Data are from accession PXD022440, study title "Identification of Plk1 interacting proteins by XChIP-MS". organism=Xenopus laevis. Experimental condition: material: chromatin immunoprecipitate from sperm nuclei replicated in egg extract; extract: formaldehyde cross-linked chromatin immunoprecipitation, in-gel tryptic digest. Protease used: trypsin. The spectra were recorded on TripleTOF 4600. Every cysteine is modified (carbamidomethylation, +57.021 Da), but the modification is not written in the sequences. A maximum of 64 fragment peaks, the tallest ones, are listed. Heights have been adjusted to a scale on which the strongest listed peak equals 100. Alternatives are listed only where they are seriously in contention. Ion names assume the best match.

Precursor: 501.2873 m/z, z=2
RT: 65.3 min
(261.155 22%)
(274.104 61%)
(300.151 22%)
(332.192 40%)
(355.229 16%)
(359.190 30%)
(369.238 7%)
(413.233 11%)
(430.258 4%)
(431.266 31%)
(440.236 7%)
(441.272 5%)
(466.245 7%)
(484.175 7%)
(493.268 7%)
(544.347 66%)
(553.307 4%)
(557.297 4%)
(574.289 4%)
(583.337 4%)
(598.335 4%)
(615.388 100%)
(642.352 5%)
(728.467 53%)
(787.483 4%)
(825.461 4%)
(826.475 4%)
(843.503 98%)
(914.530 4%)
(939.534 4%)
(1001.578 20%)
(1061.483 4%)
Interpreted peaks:
261.155  y3
332.192  y4
431.266  y5
544.347  y6
615.388  y7
728.467  y8
843.503  y9
914.530  y10
274.104  b3
826.475  y9-NH3
553.307  b6-H2O
Call: SADIALVAGGK [near certain, 99%]
Modified residues: none; Elemental formula: C43H76N12O15; Precursor error: +4.7 ppm; Intensity explained: 73%; Backbone bonds with an ion: 8 of 10; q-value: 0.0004